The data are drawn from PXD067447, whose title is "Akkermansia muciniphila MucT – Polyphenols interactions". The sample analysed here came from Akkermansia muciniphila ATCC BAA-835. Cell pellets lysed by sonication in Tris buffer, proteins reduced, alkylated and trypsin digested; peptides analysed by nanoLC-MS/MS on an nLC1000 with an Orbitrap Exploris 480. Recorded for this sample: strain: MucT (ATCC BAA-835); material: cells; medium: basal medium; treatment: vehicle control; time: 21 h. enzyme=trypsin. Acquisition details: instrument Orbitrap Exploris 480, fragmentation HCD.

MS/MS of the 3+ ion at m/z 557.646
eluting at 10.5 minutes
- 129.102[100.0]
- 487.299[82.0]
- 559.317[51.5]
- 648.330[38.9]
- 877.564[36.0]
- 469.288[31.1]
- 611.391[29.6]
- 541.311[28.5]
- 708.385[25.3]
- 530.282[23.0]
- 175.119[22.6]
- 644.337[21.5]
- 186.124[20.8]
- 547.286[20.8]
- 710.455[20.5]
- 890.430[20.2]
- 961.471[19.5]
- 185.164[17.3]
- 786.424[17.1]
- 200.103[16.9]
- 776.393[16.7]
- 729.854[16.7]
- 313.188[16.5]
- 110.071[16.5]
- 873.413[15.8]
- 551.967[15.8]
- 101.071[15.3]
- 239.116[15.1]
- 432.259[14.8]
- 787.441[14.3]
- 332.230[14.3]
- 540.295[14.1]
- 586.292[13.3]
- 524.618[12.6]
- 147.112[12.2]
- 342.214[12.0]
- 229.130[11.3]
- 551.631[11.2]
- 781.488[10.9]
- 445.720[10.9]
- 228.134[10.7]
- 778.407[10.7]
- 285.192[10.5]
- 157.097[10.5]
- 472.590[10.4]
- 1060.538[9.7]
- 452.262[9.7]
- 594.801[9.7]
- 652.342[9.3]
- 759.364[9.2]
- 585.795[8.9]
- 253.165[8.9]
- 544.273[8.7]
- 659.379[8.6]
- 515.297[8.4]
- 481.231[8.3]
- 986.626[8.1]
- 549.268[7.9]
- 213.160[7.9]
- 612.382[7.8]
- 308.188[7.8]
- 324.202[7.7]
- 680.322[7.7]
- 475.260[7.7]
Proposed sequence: VGVKVQVANQTDKER (prob. 99%)
Modified residues: none; Share of listed intensity explained: 48%; Backbone bonds with an ion: 13 of 14; Organism: Akkermansia muciniphila
Assignments: 101.071 is imm(Q), 129.102 is a2, 157.097 is b2, 175.119 is y1, 228.134 is internal VQ, 285.192 is internal GVK, 432.259 is y3, 445.720 is y7(2+), 472.590 is y12(3+), 524.618 is y14(3+), 547.286 is y4, 551.967 is prec-NH3(3+), 585.795 is y10-H2O(2+), 586.292 is y10-NH3(2+), 594.801 is y10(2+), 611.391 is b6, 644.337 is y11(2+), 648.330 is y5, 708.385 is y12(2+), 710.455 is b7, 759.364 is y6-NH3, 776.393 is y6, 781.488 is b8, 786.424 is y14(2+), 873.413 is y7-NH3, 890.430 is y7, 961.471 is y8, 1060.538 is y9
Another precursor seems to contribute: AAGQQAIVSNR, 2+, precursor 557.80. Ions: 200.103 is b3, 475.260 is y4, 659.379 is y6, 787.441 is y7